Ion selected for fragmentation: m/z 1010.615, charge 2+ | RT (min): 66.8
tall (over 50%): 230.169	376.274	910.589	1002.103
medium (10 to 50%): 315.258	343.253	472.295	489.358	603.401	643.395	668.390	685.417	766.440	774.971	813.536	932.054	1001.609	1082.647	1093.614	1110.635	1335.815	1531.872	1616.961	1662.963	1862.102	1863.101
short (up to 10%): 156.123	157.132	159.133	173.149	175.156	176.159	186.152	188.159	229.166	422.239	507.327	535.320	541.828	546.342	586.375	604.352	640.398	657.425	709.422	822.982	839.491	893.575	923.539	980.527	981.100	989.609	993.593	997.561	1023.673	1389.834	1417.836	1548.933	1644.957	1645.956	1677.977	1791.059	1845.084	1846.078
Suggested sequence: [TMT6plex]-IEGRPGASLPPLNLK[TMT6plex], 99%
Mods: a TMT 6/10/11-plex tag on the N-terminus and a TMT 6/10/11-plex tag on K15
Elemental formula: C86[13C]8H160N22[15N]2O24
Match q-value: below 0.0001
Measured neutral mass: 2019.215 Da
Annotated peaks: {"tag ion": 230.169, "a(1)": 315.258, "b(1)": 343.253, "y(1)": 376.274, "int. PPLN": 422.239, "b(2)": 472.295, "y(2)": 489.358, "int. PPLNL": 535.320, "y(3)-NH3": 586.375, "y(3)": 603.401, "b(10)++": 604.352, "a(4)": 657.425, "b(4)-NH3": 668.390, "b(4)": 685.417, "b(12)++": 709.422, "b(13)++": 766.440, "y(13)++": 774.971, "y(5)": 813.536, "b(14)++": 822.982, "b(6)": 839.491, "y(6)": 910.589, "b(8)-NH3": 980.527, "b(8)": 997.561, "p-H2O++": 1001.609, "p-NH3++": 1002.103, "y(7)": 1023.673, "a(9)": 1082.647, "b(9)-NH3": 1093.614, "b(9)": 1110.635, "y(11)": 1335.815, "a(12)": 1389.834, "b(12)": 1417.836, "b(13)": 1531.872, "y(13)": 1548.933, "a(14)": 1616.961, "b(14)": 1644.957, "b(14) M+1": 1645.956, "y(14)": 1677.977}

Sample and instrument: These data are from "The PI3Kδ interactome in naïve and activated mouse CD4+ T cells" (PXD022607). Organism of origin: Mus musculus. Sample details: material: CD4+ T cell blasts; extract: streptavidin affinity purification; mixed: p110δ-AviTag vs control pull-down, unstimulated vs TCR-stimulated. The enzyme used for digestion was trypsin. Instrument: Q Exactive Plus (fragmentation by HCD).